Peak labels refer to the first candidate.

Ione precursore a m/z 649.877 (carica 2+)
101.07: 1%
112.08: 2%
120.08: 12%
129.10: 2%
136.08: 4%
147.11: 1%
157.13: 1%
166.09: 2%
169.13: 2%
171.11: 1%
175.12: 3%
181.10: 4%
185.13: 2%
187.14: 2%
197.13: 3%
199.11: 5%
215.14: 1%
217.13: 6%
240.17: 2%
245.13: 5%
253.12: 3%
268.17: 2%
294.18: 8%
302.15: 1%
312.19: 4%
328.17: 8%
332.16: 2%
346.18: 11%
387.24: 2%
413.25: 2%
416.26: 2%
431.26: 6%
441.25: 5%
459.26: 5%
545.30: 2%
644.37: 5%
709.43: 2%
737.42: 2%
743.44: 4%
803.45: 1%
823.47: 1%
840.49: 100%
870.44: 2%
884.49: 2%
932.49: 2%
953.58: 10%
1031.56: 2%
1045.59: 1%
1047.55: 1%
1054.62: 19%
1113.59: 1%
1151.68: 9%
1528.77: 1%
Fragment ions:
- y1+, 175.12
- y3+, 416.26
- y4+, 545.30
- y5+, 644.37
- y6+, 743.44
- y7+, 840.49
- y8+, 953.58
- y9+, 1054.62
- y10+, 1151.68
- b2+, 245.13
- b3+, 346.18
- b4+, 459.26
- y7-NH3+, 823.47
- b3-H2O+, 328.17
- b4-H2O+, 441.25
- a2+, 217.13
- a4+, 431.26
- internal-PV-CO, 169.13
- internal-PT-CO, 171.11
- internal-PT-H2O, 181.10
- internal-TL-CO, 187.14
- internal-PV, 197.13
- internal-PT, 199.11
- internal-TL, 215.14
- internal-PTL-H2O, 294.18
- internal-PTL, 312.19
- imm. Q, 101.07
- imm. F, 120.08
Sequence: FPTLPVVELQR - very high
Modified residues: none
Intensity explained: 84%
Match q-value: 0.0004
Protein: WD repeat-containing protein LWD1 (LOC104211677, A0A1U7V9X3)
Precursor neutral mass: 1297.739 Da
Stretches of unproven order: L9-Q10

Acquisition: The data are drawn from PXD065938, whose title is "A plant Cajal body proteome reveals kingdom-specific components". Source species: Nicotiana benthamiana. Sample conditions: material: leaf nuclear fractions and isolated Cajal bodies; extract: fluorescence-activated sorted nuclei and particles, crosslink reversed; method: label-free, Orbitrap Exploris 480, top20 HCD; pooled peak list. Proteins were subjected to digestion with trypsin. The peak lists were processed by MaxQuant, which moves fragments of known charge to their 1+ m/z.